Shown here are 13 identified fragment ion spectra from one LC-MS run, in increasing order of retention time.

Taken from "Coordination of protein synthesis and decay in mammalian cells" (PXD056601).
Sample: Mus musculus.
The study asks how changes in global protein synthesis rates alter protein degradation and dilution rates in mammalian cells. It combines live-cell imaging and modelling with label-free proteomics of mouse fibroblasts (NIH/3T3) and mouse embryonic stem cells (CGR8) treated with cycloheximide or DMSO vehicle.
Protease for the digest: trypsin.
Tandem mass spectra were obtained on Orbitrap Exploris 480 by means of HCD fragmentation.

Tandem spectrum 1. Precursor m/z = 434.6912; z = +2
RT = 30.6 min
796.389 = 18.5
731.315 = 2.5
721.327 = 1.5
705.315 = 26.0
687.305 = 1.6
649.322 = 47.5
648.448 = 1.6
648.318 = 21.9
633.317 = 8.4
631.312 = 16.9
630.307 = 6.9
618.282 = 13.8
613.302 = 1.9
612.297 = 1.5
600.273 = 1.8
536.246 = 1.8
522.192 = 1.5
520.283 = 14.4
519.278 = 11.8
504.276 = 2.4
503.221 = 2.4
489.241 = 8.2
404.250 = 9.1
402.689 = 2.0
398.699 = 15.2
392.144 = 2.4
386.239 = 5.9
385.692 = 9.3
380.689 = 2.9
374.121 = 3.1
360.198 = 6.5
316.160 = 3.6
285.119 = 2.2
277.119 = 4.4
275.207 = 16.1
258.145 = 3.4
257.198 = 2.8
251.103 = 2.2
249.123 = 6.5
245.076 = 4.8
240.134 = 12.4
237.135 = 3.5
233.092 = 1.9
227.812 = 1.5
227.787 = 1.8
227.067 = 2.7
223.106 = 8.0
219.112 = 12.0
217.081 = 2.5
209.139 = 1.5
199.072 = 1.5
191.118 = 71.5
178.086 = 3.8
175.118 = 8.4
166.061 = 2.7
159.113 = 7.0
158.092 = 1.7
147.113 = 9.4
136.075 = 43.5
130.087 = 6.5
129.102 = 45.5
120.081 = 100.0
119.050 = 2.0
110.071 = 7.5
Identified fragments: {"175.118": "y1", "360.198": "y3", "489.241": "y4", "618.282": "y5", "705.315": "y6", "251.103": "b2", "158.092": "y1-NH3", "600.273": "y5-H2O", "687.305": "y6-H2O", "233.092": "b2-H2O", "223.106": "a2", "136.075": "imm(Y)"}
Sequence: YSEEANR [99%]
Formula: C35H53N11O15
Bond coverage: 5 of 6
Observed mass: 867.368 Da
Stretches of unproven order: A5-N6

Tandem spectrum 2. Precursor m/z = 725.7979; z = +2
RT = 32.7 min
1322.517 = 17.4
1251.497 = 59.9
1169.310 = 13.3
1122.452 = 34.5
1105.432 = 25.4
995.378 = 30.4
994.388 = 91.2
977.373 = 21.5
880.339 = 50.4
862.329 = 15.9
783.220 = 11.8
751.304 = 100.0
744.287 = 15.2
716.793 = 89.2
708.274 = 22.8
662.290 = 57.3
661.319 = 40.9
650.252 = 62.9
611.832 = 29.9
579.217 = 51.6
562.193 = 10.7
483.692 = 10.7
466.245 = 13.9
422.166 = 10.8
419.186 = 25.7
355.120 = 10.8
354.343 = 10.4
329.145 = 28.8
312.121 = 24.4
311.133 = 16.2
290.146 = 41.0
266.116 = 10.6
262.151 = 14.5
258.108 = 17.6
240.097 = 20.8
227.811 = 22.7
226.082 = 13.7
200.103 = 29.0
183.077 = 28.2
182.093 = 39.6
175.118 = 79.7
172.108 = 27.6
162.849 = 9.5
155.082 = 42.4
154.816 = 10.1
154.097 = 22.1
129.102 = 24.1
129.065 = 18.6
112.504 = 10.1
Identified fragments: {"175.118": "y1", "290.146": "y2", "419.186": "y3", "579.217": "y4", "650.252": "y5", "751.304": "y6", "880.339": "y7", "994.388": "y8", "1122.452": "y9", "1251.497": "y10", "1322.517": "y11", "200.103": "b2", "329.145": "b3", "562.193": "y4-NH3", "862.329": "y7-H2O", "977.373": "y8-NH3", "1105.432": "y9-NH3", "182.093": "b2-H2O", "183.077": "b2-NH3", "311.133": "b3-H2O", "312.121": "b3-NH3", "172.108": "a2", "716.793": "parent-H2O^2", "240.097": "internal-EQ-H2O", "258.108": "internal-EQ"}
Sequence: QAEQNETAC(cam)EDR [99%]
Formula: C54H87N19O26S
Bond coverage: 11 of 11
Observed mass: 1449.581 Da
Stretches of unproven order: none

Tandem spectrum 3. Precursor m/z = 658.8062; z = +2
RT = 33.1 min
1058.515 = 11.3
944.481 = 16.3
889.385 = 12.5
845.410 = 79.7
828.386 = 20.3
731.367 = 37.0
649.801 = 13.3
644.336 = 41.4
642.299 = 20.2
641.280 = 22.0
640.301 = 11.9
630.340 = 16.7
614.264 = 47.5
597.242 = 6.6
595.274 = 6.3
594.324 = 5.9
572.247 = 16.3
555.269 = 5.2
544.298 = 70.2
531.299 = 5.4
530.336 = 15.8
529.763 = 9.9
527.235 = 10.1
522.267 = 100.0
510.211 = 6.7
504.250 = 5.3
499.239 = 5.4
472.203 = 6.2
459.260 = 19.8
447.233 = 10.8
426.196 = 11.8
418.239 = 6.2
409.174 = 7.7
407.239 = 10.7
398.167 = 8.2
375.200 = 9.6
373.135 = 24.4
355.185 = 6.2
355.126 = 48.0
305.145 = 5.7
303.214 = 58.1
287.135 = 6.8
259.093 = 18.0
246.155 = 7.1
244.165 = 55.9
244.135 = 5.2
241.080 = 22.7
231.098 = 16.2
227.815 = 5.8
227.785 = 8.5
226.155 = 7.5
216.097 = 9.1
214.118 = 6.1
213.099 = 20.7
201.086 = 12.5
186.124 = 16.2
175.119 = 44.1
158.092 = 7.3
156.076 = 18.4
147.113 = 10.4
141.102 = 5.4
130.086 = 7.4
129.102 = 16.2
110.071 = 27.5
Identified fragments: {"175.119": "y1", "303.214": "y2", "418.239": "y3", "644.336": "y5", "731.367": "y6", "845.410": "y7", "944.481": "y8", "1058.515": "y9", "529.763": "y9^2", "259.093": "b2", "373.135": "b3", "472.203": "b4", "158.092": "y1-NH3", "828.386": "y7-NH3", "241.080": "b2-H2O", "355.126": "b3-H2O", "231.098": "a2", "649.801": "parent-H2O^2"}
Sequence: EENVNSPEDKR [99%]
Formula: C52H85N17O23
Bond coverage: 8 of 10
Observed mass: 1315.598 Da
Stretches of unproven order: P7-E8

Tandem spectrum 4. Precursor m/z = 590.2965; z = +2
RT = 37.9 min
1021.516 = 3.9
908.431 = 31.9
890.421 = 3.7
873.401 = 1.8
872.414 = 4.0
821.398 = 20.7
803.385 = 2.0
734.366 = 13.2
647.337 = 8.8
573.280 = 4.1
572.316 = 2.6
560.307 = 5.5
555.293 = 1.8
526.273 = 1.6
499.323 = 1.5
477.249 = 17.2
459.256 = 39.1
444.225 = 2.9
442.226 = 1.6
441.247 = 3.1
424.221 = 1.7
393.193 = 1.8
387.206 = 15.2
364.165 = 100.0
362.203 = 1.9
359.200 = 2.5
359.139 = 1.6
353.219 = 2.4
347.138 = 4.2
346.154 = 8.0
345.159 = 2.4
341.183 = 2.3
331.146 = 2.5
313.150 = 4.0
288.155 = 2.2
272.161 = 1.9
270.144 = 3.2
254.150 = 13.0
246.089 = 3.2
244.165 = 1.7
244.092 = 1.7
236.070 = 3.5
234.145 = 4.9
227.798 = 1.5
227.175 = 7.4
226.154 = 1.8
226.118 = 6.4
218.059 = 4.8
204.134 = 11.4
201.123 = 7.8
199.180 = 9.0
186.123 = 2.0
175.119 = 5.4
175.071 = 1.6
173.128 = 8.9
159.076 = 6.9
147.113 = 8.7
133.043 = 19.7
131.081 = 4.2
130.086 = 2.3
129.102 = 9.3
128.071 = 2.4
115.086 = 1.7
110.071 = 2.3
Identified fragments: {"147.113": "y1", "234.145": "y2", "362.203": "y3", "459.256": "y4", "560.307": "y5", "647.337": "y6", "734.366": "y7", "821.398": "y8", "908.431": "y9", "1021.516": "y10", "159.076": "b2", "272.161": "b3", "129.102": "y1-H2O", "130.086": "y1-NH3", "441.247": "y4-H2O", "442.226": "y4-NH3", "803.385": "y8-H2O", "890.421": "y9-H2O", "254.150": "b3-H2O", "341.183": "b4-H2O", "131.081": "a2", "244.165": "a3", "270.144": "internal-SLS-H2O", "288.155": "internal-SLS", "313.150": "internal-PQS"}
Sequence: ASLSSSSTPQSK [99%]
Formula: C47H82N14O21
Bond coverage: 10 of 11
Observed mass: 1178.578 Da
Stretches of unproven order: A1-S2

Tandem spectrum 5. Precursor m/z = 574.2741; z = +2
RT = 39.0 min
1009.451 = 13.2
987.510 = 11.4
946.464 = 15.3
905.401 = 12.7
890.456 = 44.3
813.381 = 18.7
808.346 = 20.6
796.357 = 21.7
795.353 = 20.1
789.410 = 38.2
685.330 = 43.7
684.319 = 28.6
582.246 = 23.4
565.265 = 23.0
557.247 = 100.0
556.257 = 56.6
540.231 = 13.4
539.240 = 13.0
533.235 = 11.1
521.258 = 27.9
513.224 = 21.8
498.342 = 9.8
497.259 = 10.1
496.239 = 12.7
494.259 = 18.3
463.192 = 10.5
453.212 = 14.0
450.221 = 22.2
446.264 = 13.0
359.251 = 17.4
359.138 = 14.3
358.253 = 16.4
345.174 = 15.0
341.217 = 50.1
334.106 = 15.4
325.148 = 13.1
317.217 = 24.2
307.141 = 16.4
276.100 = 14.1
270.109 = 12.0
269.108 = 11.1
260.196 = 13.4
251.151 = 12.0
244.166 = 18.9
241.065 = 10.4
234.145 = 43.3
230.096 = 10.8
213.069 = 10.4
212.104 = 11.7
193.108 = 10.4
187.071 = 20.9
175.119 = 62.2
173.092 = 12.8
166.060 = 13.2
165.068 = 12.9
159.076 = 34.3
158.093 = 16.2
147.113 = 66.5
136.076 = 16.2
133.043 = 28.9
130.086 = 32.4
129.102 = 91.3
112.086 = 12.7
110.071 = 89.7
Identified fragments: {"147.113": "y1", "260.196": "y2", "317.217": "y3", "446.264": "y4", "789.410": "y7", "890.456": "y8", "987.510": "y9", "494.259": "y9^2", "359.138": "b3", "129.102": "y1-H2O", "130.086": "y1-NH3", "133.043": "a1", "230.096": "a2", "565.265": "parent-H2O^2"}
Sequence: C(cam)PTSQQEGLK [99%]
Formula: C46H78N14O18S
Bond coverage: 7 of 9
Observed mass: 1146.534 Da
Stretches of unproven order: S4-Q6
Likely co-fragmented peptide: DAM(ox)QYASESK/2 at m/z 573.24, with b2 187.071, y2 234.145, b3 334.106, y4 450.221, y5 521.258, y6 684.319

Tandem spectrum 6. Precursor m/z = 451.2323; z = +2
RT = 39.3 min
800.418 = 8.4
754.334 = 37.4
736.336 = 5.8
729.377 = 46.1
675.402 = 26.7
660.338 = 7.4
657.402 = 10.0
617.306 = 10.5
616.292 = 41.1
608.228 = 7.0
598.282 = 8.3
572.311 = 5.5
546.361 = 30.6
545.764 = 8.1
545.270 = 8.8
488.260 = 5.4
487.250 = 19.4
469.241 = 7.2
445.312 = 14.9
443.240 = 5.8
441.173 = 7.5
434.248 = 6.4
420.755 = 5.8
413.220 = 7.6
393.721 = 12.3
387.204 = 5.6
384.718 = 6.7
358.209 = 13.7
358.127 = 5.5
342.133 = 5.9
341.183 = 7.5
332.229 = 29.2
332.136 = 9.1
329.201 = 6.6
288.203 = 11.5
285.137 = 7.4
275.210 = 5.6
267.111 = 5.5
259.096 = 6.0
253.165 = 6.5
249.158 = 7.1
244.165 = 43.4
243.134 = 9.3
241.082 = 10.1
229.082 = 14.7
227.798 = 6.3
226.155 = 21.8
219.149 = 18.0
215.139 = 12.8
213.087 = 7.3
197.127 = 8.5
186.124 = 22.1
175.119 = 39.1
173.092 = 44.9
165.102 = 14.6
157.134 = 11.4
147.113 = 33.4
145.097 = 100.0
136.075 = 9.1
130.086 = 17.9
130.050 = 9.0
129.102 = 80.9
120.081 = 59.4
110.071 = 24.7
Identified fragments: {"147.113": "y1", "244.165": "y2", "358.209": "y3", "487.250": "y4", "616.292": "y5", "729.377": "y6", "800.418": "y7", "173.092": "b2", "129.102": "y1-H2O", "130.086": "y1-NH3", "226.155": "y2-H2O", "341.183": "y3-NH3", "469.241": "y4-H2O", "598.282": "y5-H2O", "145.097": "a2"}
Sequence: TALEENPK [99%]
Formula: C38H64N10O15
Bond coverage: 7 of 7
Observed mass: 900.450 Da
Stretches of unproven order: none

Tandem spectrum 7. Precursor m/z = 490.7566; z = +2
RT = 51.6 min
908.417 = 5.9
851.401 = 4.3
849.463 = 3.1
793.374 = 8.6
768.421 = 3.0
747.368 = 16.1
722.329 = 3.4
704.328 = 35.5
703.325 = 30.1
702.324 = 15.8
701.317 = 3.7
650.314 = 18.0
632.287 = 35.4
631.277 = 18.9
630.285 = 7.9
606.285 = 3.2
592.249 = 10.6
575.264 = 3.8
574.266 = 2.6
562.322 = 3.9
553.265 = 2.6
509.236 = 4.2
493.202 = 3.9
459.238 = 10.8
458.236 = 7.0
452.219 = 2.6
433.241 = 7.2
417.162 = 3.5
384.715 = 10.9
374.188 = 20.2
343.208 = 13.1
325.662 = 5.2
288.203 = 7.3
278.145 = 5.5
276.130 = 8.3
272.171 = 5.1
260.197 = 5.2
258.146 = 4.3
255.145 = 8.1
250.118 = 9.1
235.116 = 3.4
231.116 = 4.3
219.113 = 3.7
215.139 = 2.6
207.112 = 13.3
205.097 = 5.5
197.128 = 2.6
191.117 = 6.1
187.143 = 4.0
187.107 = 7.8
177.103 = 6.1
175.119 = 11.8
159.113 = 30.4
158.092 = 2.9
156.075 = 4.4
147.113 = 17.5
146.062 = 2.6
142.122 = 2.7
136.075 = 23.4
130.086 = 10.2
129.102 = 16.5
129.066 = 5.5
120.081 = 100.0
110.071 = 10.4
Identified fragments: {"147.113": "y1", "260.197": "y2", "562.322": "y5", "849.463": "y8", "129.102": "y1-H2O", "130.086": "y1-NH3"}
Sequence: MSTVSQSLK [90%]
Formula: C40H73N11O15S
Bond coverage: 4 of 8
Observed mass: 979.499 Da
Stretches of unproven order: S2-V4, S5-S7

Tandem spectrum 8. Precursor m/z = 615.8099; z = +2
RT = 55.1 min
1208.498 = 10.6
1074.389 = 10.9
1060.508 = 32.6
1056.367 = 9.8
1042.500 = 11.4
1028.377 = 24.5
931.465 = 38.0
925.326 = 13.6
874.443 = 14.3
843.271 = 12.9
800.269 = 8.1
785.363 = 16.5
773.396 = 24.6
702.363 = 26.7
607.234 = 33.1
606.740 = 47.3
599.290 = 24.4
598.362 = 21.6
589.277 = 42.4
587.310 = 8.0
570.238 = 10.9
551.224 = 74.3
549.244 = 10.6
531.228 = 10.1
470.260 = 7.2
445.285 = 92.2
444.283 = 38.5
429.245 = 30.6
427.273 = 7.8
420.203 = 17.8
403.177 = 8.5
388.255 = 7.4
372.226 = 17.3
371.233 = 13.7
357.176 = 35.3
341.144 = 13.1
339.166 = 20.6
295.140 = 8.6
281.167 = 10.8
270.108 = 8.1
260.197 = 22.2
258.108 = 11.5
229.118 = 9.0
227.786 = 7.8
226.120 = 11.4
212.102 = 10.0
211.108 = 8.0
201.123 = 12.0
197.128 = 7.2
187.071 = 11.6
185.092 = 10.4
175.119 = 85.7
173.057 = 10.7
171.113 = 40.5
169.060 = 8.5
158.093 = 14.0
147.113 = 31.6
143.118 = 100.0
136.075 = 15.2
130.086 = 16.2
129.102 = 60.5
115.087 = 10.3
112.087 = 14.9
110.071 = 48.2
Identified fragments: {"147.113": "y1", "372.226": "y3", "429.245": "y4", "589.277": "y5", "702.363": "y6", "773.396": "y7", "874.443": "y8", "931.465": "y9", "1060.508": "y10", "171.113": "b2", "357.176": "b4", "129.102": "y1-H2O", "130.086": "y1-NH3", "1042.500": "y10-H2O", "339.166": "b4-H2O", "143.118": "a2"}
Sequence: AVEGTALC(cam)GPQK [99%]
Formula: C51H87N15O18S
Bond coverage: 9 of 11
Observed mass: 1229.605 Da
Stretches of unproven order: A1-V2, P10-Q11

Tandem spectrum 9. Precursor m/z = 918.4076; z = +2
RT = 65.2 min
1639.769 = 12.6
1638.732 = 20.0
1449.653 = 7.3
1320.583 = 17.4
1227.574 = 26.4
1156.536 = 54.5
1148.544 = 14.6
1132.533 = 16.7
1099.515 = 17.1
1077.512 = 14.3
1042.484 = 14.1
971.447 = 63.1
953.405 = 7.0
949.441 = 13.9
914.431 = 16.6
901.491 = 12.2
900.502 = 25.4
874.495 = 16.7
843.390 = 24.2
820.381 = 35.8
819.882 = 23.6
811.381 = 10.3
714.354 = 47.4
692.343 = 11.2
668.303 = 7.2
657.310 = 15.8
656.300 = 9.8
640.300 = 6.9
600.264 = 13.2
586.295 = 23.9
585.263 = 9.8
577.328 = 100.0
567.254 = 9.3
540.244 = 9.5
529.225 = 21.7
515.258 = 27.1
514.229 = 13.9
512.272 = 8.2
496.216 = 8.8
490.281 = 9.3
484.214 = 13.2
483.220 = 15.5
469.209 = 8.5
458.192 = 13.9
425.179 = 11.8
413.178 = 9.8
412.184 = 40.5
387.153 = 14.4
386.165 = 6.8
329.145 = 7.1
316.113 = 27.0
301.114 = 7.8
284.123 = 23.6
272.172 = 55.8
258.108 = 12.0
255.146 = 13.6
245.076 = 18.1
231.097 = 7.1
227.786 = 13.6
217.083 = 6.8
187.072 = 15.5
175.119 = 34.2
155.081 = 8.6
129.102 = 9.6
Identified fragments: {"175.119": "y1", "490.281": "y4", "692.343": "y6", "820.381": "y7", "949.441": "y8", "1077.512": "y9", "1148.544": "y10", "1320.583": "y12", "187.072": "b2"}
Sequence: GEVTEGDAQEQDSPAFR [90%]
Formula: C75H114N22O32
Bond coverage: 9 of 16
Observed mass: 1834.801 Da
Stretches of unproven order: G1-E2, V3-E5, G6-D7, D12-S13, P14-F16

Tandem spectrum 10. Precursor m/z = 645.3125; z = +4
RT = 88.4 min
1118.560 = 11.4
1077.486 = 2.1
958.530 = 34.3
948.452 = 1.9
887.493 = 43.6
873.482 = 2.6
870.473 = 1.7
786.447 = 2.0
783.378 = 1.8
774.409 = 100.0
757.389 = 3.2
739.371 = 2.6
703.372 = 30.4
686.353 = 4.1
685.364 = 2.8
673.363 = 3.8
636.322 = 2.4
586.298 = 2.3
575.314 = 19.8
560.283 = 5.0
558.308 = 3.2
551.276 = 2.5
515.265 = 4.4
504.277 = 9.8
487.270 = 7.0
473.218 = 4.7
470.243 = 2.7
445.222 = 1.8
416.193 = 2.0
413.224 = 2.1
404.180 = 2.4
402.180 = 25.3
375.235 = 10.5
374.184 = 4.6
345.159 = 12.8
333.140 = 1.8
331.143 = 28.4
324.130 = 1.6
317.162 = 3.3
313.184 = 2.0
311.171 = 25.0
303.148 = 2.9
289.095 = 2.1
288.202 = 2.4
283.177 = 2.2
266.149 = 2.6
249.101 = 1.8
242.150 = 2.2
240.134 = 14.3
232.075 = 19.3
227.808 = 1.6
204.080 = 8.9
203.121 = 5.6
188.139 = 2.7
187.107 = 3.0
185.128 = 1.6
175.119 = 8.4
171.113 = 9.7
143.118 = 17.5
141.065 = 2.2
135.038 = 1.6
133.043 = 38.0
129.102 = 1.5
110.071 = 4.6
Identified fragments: {"175.119": "y1", "560.283": "y4", "673.363": "y5", "786.447": "y6", "873.482": "y7", "783.378": "y19^3", "203.121": "a2", "110.071": "imm(H)", "133.043": "imm(C(cam))"}
Sequence: MVADHLQFLHSEC(cam)HSIIQQER [90%]
Formula: C110H172N34O34S2
Bond coverage: 6 of 20
Observed mass: 2577.221 Da
Stretches of unproven order: M1-V2, A3-H14, Q18-E20
Likely co-fragmented peptide: GLC(cam)AIAQAESLR/2 at m/z 644.84, with b2 171.113, y2 288.202, b3 331.143, y3 375.235, b4 402.180, y4 504.277, b5 515.265, y5 575.314, b6 586.298, y6 703.372, y7 774.409, y8 887.493, y9 958.530, y10 1118.560

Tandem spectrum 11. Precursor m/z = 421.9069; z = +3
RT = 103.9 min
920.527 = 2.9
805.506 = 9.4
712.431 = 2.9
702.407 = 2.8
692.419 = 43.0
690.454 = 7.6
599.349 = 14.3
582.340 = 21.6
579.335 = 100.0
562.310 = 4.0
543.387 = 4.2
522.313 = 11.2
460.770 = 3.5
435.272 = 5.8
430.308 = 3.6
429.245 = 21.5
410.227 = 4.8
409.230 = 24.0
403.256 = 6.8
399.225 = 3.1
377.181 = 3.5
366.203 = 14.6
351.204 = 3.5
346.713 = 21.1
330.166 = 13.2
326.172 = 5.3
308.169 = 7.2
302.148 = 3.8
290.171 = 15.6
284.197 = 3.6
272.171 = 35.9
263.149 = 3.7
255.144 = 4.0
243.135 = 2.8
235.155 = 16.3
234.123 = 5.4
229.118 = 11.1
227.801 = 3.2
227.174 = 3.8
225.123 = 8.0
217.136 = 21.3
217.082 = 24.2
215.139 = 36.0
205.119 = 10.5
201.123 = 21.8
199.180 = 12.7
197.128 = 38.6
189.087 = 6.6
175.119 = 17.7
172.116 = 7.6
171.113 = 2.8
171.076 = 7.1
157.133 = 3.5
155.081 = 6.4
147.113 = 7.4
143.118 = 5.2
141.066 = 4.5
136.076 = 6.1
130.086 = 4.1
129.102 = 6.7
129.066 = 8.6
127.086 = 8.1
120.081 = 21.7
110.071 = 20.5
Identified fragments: {"175.119": "y1", "272.171": "y2", "409.230": "y3", "205.119": "y3^2", "522.313": "y4", "579.335": "y5", "290.171": "y5^2", "692.419": "y6", "346.713": "y6^2", "805.506": "y7", "403.256": "y7^2", "920.527": "y8", "460.770": "y8^2", "243.135": "b2", "255.144": "y2-NH3", "562.310": "y5-NH3", "225.123": "b2-H2O", "326.172": "b3-H2O", "215.139": "a2", "143.118": "internal-LG-CO", "171.113": "internal-LG", "189.087": "internal-TD-CO", "199.180": "internal-LL-CO", "201.123": "internal-DL-CO", "217.082": "internal-TD", "227.174": "internal-LL", "229.118": "internal-DL", "284.197": "internal-LLG", "308.169": "internal-GLH", "330.166": "internal-LTD", "399.225": "internal-DLLG", "110.071": "imm(H)"}
Sequence: ELTDLLGLHPR [99%]
Formula: C56H94N16O17
Bond coverage: 9 of 10
Observed mass: 1262.699 Da
Stretches of unproven order: E1-L2

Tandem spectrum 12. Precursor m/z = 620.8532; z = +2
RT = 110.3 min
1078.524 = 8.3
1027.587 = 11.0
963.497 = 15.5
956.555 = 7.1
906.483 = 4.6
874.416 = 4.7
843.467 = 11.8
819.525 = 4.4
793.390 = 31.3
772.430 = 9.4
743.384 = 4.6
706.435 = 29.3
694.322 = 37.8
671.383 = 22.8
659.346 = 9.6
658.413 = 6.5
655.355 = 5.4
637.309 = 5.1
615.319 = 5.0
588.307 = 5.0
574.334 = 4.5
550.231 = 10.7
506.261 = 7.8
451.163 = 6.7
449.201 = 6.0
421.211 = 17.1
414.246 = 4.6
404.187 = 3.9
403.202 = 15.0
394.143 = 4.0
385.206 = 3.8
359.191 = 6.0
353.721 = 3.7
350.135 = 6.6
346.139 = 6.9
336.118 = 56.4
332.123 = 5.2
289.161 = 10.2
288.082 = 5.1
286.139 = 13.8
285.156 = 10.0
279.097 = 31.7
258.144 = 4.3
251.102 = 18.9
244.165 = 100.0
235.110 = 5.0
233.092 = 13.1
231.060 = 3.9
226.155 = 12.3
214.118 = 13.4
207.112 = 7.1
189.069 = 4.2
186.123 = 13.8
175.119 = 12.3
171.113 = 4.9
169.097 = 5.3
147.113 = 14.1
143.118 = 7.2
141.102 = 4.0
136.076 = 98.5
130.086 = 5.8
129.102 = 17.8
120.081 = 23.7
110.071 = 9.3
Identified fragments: {"175.119": "y1", "289.161": "y3", "404.187": "y4", "588.307": "y6", "659.346": "y7", "772.430": "y8", "843.467": "y9", "956.555": "y10", "1027.587": "y11", "214.118": "b2", "285.156": "b3", "186.123": "a2"}
Sequence: NVALALAALDGGR [99%]
Formula: C53H93N17O17
Bond coverage: 9 of 12
Observed mass: 1239.692 Da
Stretches of unproven order: N1-V2, A8-L9
Likely co-fragmented peptide: YDGLVGMFDPK/2 at m/z 621.30, with y1 147.113, y2 244.165, b2 279.097, b3 336.118, y3 359.191, b4 449.201, y4 506.261, y6 694.322, y7 793.390, y9 963.497, y10 1078.524

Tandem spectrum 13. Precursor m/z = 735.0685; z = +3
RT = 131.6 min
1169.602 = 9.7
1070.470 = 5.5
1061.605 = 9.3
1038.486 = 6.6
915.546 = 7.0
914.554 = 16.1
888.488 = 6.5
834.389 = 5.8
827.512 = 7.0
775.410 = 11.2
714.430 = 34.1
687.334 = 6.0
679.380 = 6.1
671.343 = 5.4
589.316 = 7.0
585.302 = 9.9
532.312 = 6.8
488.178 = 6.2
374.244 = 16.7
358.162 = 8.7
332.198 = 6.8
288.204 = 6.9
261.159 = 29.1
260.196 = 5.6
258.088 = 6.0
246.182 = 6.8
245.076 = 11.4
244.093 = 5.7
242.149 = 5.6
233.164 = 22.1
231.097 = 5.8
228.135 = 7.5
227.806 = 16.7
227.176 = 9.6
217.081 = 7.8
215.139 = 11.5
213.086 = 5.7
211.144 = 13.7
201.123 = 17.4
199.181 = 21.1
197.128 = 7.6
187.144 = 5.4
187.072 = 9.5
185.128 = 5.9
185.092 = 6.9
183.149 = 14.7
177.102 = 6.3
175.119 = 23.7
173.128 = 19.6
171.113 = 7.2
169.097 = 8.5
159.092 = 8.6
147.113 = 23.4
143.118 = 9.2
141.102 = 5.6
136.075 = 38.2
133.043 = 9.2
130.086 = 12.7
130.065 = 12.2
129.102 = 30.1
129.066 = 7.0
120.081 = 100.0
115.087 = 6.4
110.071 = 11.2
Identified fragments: {"175.119": "y1", "288.204": "y2", "714.430": "y6", "827.512": "y7", "914.554": "y8", "1061.605": "y9", "261.159": "b2", "374.244": "b3", "233.164": "a2", "332.198": "internal-FLA", "488.178": "internal-PC(cam)TE", "120.081": "imm(F)", "133.043": "imm(C(cam))"}
Sequence: LFLAPLPC(cam)TEFSLGQQLLR [90%]
Formula: C102H163N25O27S
Bond coverage: 8 of 18
Observed mass: 2202.184 Da
Stretches of unproven order: L1-F2, A4-E10, G14-L17